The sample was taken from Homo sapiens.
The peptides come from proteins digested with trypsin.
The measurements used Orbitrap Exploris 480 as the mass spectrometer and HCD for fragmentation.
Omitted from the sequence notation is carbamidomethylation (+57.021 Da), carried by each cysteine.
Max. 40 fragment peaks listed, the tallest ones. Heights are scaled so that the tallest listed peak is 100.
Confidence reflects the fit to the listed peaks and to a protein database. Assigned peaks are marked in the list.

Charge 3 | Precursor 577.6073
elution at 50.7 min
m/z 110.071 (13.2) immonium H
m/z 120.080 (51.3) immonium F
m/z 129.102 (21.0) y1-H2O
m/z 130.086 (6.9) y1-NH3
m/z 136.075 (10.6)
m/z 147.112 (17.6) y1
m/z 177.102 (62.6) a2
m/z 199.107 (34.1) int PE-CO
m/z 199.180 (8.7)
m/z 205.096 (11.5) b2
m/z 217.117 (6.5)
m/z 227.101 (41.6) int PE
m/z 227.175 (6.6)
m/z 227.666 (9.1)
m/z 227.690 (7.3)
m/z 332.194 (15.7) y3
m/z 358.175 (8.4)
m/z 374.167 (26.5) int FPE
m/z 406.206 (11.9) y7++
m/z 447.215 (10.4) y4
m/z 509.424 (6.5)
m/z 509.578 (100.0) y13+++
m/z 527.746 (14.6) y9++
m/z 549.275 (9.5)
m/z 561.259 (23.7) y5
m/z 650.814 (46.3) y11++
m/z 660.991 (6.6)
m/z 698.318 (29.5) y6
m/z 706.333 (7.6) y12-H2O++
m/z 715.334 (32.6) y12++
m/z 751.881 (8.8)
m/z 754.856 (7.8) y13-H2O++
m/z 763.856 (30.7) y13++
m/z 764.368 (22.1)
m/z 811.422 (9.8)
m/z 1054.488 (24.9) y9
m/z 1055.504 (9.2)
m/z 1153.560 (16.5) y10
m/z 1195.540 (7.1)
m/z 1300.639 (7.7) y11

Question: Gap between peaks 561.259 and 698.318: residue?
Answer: The gap is 137.059, which matches histidine (H), residue mass 137.059.

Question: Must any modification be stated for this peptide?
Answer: Reportable modification: yes; deamidation on N12.

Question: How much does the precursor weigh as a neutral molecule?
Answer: Evaluating 3 × (m/z − 1.00728) gives 1729.800 Da.

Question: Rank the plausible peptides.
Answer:
#1 GFPEFVNELHNN[Deamidated]GQK, 98%